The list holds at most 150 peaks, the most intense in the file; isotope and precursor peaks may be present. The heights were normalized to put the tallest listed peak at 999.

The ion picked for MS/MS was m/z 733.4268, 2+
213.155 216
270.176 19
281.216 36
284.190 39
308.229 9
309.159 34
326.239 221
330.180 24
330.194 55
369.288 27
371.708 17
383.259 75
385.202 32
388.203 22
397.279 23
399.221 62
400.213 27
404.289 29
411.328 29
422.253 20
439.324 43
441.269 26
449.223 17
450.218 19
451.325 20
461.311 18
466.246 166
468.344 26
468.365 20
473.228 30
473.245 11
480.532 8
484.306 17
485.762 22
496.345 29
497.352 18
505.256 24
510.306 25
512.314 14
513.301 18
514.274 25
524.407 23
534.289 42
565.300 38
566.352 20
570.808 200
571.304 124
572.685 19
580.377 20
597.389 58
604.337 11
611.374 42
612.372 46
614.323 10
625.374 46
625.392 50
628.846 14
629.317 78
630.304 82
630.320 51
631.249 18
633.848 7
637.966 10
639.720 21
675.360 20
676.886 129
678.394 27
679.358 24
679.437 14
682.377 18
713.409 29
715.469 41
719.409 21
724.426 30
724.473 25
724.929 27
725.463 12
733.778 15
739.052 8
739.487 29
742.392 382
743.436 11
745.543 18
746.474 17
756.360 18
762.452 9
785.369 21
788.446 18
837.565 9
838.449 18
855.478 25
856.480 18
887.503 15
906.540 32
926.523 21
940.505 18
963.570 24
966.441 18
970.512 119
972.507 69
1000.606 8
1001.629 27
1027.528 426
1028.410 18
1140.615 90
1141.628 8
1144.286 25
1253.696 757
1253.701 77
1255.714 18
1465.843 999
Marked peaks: 466.246 -> y_4, 629.317 -> y_5, 742.392 -> y_6, 371.708 -> y_6²⁺, 855.478 -> y_7, 970.512 -> y_8, 485.762 -> y_8²⁺, 1027.528 -> y_9, 514.274 -> y_9²⁺, 1140.615 -> y_10, 570.808 -> y_10²⁺, 1253.701 -> y_11, 676.886 -> y_12²⁺, 213.155 -> b_2, 326.239 -> b_3, 439.324 -> b_4, 496.345 -> b_5, 611.374 -> b_6, 724.473 -> b_7, 1000.606 -> b_9, 449.223 -> y_4-NH3, 838.449 -> y_7-NH3, 505.256 -> y_9-H2O²⁺, 308.229 -> b_3-H2O, 724.426 -> p-H2O²⁺, 1465.843 -> p, 399.221 -> int(LLGD), 497.352 -> b_5+i, 630.320 -> y_5+i, 724.929 -> p-H2O²⁺+i, 856.480 -> y_7+i, 1141.628 -> y_10+i
Rank 1: LVLLGDLLYHGPR
How sure: 99%
Modified residues: none
Formula: C69H112N18O17
Theoretical neutral mass: 1464.8453 Da
Intensity explained: 56%
Cleavages seen: 9 of 12
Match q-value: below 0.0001
Observed mass: 1464.839 Da

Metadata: Protease: trypsin.